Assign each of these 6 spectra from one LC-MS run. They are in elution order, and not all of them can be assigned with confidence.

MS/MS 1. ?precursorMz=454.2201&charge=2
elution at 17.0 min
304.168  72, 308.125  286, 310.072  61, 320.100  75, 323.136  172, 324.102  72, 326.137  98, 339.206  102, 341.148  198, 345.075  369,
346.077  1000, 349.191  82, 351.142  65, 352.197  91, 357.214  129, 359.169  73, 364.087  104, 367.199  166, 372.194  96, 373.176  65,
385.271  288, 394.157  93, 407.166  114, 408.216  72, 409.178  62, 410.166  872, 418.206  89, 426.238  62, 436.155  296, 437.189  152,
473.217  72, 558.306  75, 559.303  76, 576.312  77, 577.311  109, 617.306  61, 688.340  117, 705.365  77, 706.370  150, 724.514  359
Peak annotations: nothing assigned
Ranking: none found
Precursor neutral mass: 906.426 Da

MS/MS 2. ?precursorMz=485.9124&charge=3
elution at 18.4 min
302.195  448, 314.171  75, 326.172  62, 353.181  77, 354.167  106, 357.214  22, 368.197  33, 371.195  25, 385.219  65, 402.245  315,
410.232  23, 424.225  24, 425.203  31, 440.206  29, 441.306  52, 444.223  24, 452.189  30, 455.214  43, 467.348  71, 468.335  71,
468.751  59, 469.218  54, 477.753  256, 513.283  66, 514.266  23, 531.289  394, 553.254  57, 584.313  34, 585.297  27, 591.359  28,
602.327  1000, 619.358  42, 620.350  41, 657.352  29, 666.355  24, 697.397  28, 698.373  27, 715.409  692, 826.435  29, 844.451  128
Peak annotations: nothing assigned
Ranking: unidentified
Precursor neutral mass: 1454.715 Da

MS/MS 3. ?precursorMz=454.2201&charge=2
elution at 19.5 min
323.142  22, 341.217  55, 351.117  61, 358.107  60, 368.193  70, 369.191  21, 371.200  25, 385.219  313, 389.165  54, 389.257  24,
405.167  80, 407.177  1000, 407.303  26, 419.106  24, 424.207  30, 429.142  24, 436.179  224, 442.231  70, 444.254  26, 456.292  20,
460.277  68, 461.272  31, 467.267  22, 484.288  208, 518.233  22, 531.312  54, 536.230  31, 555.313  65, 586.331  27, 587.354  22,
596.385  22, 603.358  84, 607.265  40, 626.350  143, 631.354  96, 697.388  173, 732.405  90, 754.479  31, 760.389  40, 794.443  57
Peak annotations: y3 = 371.200 | y4-NH3 = 467.267 | y4 = 484.288 | y5 = 631.354 | y6 = 760.389
Ranking:
1) M(ox)EFLSEK(+8) (75%)
Precursor neutral mass: 906.426 Da

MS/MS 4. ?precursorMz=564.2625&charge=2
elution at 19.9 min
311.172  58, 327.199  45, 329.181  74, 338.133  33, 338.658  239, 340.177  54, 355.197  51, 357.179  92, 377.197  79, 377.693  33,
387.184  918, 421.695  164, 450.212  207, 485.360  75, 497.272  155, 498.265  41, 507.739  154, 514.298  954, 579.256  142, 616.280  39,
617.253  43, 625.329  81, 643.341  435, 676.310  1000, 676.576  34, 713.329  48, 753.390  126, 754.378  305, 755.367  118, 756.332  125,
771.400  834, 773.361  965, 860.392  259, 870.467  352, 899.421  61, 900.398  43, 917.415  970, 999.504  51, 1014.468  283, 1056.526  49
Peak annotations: nothing assigned
Ranking:
1) YGTC(cam)IYQGR(+10) (45%)
Precursor neutral mass: 1126.510 Da

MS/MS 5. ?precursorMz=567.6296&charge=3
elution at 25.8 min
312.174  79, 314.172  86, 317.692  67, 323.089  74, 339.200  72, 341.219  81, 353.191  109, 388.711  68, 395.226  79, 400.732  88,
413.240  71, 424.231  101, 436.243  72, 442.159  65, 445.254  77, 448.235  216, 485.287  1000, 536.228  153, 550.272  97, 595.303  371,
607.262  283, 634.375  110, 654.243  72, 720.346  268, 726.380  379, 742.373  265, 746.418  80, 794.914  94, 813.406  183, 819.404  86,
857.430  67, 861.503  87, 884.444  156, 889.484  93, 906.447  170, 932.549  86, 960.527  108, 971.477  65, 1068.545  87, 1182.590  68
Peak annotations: y3-H2O = 395.226 | y3 = 413.240 | b4-NH3 = 442.159 | y6 = 746.418
Ranking:
1) DSQQFHLVPVHLDR(+10) (25%)
Precursor neutral mass: 1699.867 Da

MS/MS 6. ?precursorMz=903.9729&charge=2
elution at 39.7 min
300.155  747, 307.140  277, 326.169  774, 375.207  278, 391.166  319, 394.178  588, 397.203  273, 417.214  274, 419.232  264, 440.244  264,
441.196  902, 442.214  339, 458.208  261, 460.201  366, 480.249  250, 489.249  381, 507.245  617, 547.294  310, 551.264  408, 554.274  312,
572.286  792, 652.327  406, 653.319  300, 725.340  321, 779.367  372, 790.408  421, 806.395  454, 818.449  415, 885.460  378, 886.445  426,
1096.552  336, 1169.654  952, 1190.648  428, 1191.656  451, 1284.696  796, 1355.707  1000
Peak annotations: nothing assigned
Ranking: not identified
Precursor neutral mass: 1805.931 Da

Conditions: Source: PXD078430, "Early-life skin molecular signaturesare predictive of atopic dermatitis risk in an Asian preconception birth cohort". The sample comes from Homo sapiens. Sample conditions: material: skin tape strip (antecubital fossa); time: week 1. Digestion was done with trypsin. Fragment spectra were generated by HCD and measured on Orbitrap Eclipse.